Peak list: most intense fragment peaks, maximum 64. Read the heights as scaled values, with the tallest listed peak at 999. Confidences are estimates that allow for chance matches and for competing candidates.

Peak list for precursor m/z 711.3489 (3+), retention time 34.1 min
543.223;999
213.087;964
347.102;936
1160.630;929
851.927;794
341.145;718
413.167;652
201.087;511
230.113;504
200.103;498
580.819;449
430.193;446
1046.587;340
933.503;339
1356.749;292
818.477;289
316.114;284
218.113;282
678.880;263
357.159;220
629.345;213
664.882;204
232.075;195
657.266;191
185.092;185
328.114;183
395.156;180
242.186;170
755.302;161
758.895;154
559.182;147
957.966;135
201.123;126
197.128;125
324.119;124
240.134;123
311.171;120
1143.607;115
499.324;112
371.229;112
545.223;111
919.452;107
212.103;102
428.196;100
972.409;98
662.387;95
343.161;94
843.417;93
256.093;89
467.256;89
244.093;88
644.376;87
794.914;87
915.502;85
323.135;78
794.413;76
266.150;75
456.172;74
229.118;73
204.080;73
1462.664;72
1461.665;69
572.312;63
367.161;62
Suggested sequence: LKEKYGVDINPVC(cam)ADPDQA - 99%
Formula: C92H146N24O32S
Calculated mass: 2131.0256 Da
Cleavages seen: 14 of 18
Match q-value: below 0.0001
Observed mass: 2131.025 Da
Residues the ladder does not order: L1-K2, G6-V7, P16-D17, Q18-A19
Fragment matches: 218.113 -> y2 | 430.193 -> y4 | 545.223 -> y5 | 972.409 -> y9 | 242.186 -> b2 | 371.229 -> b3 | 499.324 -> b4 | 662.387 -> b5 | 818.477 -> b7 | 933.503 -> b8 | 467.256 -> b8^2 | 1046.587 -> b9 | 1160.630 -> b10 | 580.819 -> b10^2 | 629.345 -> b11^2 | 1356.749 -> b12 | 678.880 -> b12^2 | 758.895 -> b13^2 | 794.413 -> b14^2 | 851.927 -> b15^2 | 957.966 -> b17^2 | 200.103 -> y2-H2O | 201.087 -> y2-NH3 | 316.114 -> y3-NH3 | 413.167 -> y4-NH3 | 644.376 -> b5-H2O | 915.502 -> b8-H2O | 1143.607 -> b10-NH3 | 843.417 -> b15-NH3^2 | 185.092 -> int(DP-CO) | 197.128 -> int(PV) | 201.123 -> int(DI-CO) | 204.080 -> int(C(cam)A-CO) | 212.103 -> int(NP) | 213.087 -> int(DP) | 229.118 -> int(DI) | 232.075 -> int(C(cam)A) | 244.093 -> int(DQ) | 311.171 -> int(NPV) | 328.114 -> int(DPD) | 341.145 -> int(PDQ) | 343.161 -> int(DIN) | 347.102 -> int(C(cam)AD) | 357.159 -> int(PVC(cam)) | 428.196 -> int(PVC(cam)A) | 456.172 -> int(DPDQ) | 543.223 -> int(PVC(cam)AD) | 794.914 -> b14^2 M+1

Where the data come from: The sample comes from Thermochaetoides thermophila. Conditions of this sample: material: purified mitochondrial complex I. Protease used: trypsin. Spectra from Orbitrap Fusion Lumos, fragmentation method HCD.